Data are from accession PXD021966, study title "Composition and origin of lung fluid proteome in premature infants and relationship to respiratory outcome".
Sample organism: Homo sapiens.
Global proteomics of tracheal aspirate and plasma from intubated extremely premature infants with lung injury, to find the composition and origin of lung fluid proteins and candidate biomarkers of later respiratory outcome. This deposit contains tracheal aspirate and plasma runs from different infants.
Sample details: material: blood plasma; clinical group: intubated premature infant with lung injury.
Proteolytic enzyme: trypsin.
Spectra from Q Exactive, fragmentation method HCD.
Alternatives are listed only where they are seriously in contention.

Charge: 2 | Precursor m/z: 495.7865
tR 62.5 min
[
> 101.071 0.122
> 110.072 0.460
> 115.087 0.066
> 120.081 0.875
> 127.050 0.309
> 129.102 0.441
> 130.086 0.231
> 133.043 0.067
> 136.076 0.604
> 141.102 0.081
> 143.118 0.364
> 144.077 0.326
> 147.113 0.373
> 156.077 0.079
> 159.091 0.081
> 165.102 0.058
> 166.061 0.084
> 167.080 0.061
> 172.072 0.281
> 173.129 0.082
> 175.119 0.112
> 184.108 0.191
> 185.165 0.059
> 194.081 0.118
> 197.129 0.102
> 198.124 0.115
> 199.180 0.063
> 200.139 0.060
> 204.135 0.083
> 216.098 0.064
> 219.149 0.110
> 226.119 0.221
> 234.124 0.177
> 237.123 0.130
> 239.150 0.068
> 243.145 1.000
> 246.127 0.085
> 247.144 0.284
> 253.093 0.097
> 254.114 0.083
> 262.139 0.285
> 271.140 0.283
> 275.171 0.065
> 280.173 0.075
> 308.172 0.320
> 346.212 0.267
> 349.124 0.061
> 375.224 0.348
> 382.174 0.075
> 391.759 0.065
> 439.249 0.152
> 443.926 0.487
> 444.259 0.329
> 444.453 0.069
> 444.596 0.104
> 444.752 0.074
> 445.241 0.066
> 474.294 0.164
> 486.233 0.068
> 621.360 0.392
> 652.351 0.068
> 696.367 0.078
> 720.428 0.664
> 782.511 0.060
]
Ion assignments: a2 243.145, immonium F 120.081, y6 720.428, y1-H2O 129.102, y5 621.360, y1 147.113, y3 375.224, a1 144.077, y2 262.139, int(VF) 247.144, b2 271.140, b1 172.072, int(VVF) 346.212, y1-NH3 130.086, y4 474.294, int(VF-CO) 219.149, b2-NH3 254.114
Match: [Carbamidomethyl]-NVVFVIDK
Conf.: highly likely
Monoisotopic mass: 989.5546 Da
Precursor error: +3.9 ppm
Matched intensity: 50%
Bond coverage: 7 of 7
Protein: Inter-alpha-trypsin inhibitor heavy chain H4 (ITIH4, Q14624)
Precursor neutral mass: 989.558 Da
Residues the ladder does not order: none